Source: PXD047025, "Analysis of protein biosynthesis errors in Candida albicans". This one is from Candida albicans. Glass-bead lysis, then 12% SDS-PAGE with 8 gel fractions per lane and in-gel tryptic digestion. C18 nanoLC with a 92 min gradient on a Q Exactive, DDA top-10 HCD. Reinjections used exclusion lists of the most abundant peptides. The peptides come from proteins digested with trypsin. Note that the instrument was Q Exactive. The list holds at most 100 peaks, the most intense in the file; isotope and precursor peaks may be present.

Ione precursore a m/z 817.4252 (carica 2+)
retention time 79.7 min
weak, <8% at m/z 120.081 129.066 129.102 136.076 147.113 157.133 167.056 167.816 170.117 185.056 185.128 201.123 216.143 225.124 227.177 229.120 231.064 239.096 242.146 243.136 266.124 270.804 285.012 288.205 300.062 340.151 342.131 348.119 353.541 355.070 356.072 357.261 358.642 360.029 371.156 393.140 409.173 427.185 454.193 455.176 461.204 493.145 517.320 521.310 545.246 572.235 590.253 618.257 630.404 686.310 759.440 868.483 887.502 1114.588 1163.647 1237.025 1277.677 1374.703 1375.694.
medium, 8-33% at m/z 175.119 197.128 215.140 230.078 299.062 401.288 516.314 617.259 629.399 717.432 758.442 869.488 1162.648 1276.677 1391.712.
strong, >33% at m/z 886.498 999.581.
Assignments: y1 (175.119) | y2 (288.205) | y3 (401.288) | y4 (516.314) | y5 (629.399) | y6 (758.442) | y7 (886.498) | y8 (999.581) | y9 (1162.648) | y10 (1276.677) | y11 (1391.712) | b2 (243.136) | y7-18 (868.483) | y11-17 (1374.703) | b2-18 (225.124) | b3-18 (340.151) | b4-18 (454.193) | b4-17 (455.176) | b5-18 (617.259) | a2 (215.140) | int ID-28 (201.123) | int LI (227.177) | int ID (229.120) | int DN (230.078) | int DNY (393.140) | imm. Y (136.076) | a2 iso1 (216.143) | y4 iso1 (517.320) | b5-18 iso1 (618.257) | y5 iso1 (630.404) | y6 iso1 (759.440) | y7 iso1 (887.502) | y9 iso1 (1163.647) | y10 iso1 (1277.677)
Candidates:
1. EIDNYLQELDLIR, high
Modified residues: none; Elemental formula: C72H116N18O25; Mass error: -0.0 ppm; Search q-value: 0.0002; Protein match: Actin patches distal protein 1 (CAALFM_C301150CA, A0A1D8PJ61); Neutral mass: 1632.836 Da; Residues whose order the peaks leave open: E1-I2